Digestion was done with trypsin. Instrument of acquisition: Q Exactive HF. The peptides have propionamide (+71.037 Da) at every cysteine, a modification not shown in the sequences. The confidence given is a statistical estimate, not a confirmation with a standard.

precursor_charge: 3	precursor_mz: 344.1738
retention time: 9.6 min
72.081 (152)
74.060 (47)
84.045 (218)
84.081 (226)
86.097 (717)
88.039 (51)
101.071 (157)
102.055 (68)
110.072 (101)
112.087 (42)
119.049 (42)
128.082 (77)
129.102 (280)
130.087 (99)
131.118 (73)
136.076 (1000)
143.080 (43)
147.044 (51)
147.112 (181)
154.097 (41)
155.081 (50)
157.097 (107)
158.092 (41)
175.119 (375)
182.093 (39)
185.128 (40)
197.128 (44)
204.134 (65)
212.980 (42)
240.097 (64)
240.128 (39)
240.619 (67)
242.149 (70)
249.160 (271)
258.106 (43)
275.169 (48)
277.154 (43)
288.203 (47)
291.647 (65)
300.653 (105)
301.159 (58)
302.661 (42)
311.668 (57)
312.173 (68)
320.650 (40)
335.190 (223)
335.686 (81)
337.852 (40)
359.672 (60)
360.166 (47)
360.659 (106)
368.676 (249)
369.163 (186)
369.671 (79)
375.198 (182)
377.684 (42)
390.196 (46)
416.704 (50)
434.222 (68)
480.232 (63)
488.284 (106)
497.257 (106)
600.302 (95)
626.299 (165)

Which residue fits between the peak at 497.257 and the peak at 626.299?
Measured gap 129.042 versus residue mass 129.043: a match to glutamate (E).

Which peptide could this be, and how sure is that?
1) YLQEQGHR (0.99)

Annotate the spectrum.
immonium E-H2O 84.045, immonium L/I 86.097, immonium Q 101.071, immonium E 102.055, immonium H 110.072, immonium R-NH3 112.087, immonium Y 136.076, y1-NH3+ 158.092, y1+ 175.119, QE-H2O internal 240.097, y4-NH3++ 240.619, LQ internal 242.149, a2+ 249.160, QE internal 258.106, b2+ 277.154, y2+ 312.173, y6-H2O++ 368.676, y6++ 377.684, y7++ 434.222, y4-NH3+ 480.232, y4+ 497.257, y5+ 626.299

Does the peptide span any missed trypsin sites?
No.

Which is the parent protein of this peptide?
Complement component C8 gamma chain (C8G, A0A3Q1MRQ2), residues 212 to 219.

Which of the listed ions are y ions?
y1, y2, y4, y5, y6 and y7.